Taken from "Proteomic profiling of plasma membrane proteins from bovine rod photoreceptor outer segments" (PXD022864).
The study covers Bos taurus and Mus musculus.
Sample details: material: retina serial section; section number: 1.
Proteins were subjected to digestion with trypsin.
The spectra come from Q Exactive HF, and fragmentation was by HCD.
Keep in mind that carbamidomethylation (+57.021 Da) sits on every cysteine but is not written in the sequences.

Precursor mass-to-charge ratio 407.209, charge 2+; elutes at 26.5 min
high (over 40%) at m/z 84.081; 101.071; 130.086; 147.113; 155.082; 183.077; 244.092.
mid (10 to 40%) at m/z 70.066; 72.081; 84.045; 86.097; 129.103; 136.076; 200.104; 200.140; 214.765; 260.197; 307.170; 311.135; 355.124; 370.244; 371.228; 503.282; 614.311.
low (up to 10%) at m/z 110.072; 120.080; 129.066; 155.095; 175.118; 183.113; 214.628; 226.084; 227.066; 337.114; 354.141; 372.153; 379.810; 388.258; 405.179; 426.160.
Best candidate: [-17.0265]-QAQDQIK
Conf.: 0.99
Mods: cyclisation to pyroglutamate on the N-terminus; Theoretical neutral mass: 812.4028 Da; Backbone bonds with an ion: 5 of 6; Organism: Mus musculus
Fragment assignments: 147.113 is y1; 260.197 is y2; 388.258 is y3; 503.282 is y4; 183.077 is b2; 311.135 is b3; 426.160 is b4; 129.103 is y1-H2O; 130.086 is y1-NH3; 370.244 is y3-H2O; 371.228 is y3-NH3; 614.311 is y5-NH3; 307.170 is y5-H2O 2+; 84.045 is a1; 155.082 is a2; 200.104 is AQ internal; 244.092 is QD internal; 372.153 is QDQ internal; 84.081 is imm K-NH3; 86.097 is imm L/I; 101.071 is imm Q